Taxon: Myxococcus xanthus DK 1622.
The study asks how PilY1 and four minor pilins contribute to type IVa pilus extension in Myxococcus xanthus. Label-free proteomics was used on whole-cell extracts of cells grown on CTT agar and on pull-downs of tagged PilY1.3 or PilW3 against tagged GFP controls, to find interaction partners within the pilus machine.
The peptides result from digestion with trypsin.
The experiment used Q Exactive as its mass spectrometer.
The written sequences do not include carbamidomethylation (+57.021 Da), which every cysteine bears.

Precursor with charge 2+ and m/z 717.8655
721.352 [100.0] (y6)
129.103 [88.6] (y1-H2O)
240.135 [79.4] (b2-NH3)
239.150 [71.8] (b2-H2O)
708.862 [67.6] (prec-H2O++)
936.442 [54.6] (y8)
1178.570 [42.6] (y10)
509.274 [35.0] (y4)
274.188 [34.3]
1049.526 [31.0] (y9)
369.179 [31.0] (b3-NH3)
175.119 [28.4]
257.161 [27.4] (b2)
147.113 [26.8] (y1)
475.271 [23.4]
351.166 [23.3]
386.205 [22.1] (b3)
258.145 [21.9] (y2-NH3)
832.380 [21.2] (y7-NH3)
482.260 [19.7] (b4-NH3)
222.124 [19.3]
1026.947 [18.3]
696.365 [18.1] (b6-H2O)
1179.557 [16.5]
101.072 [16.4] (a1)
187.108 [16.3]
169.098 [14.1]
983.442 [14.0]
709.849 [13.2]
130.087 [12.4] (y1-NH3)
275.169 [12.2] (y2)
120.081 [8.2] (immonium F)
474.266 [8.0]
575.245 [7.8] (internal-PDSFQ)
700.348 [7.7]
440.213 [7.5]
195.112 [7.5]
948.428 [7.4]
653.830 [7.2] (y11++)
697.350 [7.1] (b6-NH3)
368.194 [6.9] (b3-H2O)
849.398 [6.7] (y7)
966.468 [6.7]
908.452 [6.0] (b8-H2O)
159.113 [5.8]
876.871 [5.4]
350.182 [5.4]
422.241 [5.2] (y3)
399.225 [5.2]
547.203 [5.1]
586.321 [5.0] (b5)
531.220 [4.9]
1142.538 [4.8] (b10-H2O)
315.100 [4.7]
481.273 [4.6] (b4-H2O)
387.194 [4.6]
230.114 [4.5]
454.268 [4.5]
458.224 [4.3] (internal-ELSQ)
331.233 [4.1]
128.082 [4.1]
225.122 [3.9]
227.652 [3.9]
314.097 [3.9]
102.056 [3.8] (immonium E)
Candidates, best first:
1) QKELSQPDSFQK (prob. 99%)
Formula: C62H99N17O22
Monoisotopic mass: 1433.7151 Da
Precursor mass error: +1.0 ppm
Intensity explained: 72%
Bonds covered: 10 of 11
Source protein: Uncharacterized protein (MXAN_3767, Q1D5X4)
Taxon: Myxococcus xanthus
Precursor neutral mass: 1433.716 Da
Residues the ladder does not order: P7-D8